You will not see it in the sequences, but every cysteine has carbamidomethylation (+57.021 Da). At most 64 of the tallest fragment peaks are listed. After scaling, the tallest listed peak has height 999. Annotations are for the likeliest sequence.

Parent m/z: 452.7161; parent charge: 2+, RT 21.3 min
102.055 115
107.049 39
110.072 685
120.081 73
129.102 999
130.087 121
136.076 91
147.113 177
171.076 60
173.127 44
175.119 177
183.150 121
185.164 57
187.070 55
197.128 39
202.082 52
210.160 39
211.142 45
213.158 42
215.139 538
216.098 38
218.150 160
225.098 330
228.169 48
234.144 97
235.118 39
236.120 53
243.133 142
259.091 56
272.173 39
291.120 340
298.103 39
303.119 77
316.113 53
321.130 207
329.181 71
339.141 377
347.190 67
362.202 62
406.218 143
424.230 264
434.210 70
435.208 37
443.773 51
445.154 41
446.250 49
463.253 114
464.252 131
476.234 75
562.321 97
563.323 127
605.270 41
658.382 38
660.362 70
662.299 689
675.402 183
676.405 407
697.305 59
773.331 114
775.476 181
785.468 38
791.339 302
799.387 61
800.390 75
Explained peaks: y1 +K (147.11), y2 +A (218.15), y3 +E (347.19), y4 +E (476.23), y5 +E (605.27), y6 +G (662.30), y7 +E (791.34), b2 +LE (243.13), y1-H2O (129.10), y1-NH3 (130.09), y3-H2O (329.18), y7-H2O (773.33), a2 (215.14), internal EGE-H2O (298.10), internal EGE (316.11), internal EGEE (445.15), E immonium (102.06)
Potential peptides:
1) LEGEEEAK - firm
Chemical formula: C37H61N9O17
Precursor mass error: -1.0 ppm
Backbone bonds with an ion: 7 of 7
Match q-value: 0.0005
Residues whose order the peaks leave open: none
Another precursor seems to contribute: KVIVTGASK, 2+, precursor 451.79. Ions: b2 (228.17), y2 (234.14), y4 (362.20), y5 (463.25), y6 (562.32), y7 (675.40)

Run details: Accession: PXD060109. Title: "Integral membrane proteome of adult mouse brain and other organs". The sample was sourced from Mus musculus. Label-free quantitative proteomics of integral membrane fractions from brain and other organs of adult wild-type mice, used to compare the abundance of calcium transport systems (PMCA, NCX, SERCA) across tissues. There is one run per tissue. Conditions of this sample: genotype: wild type; material: heart; extract: integral membrane fraction (carbonate-extracted); time: adult. Protease used: trypsin.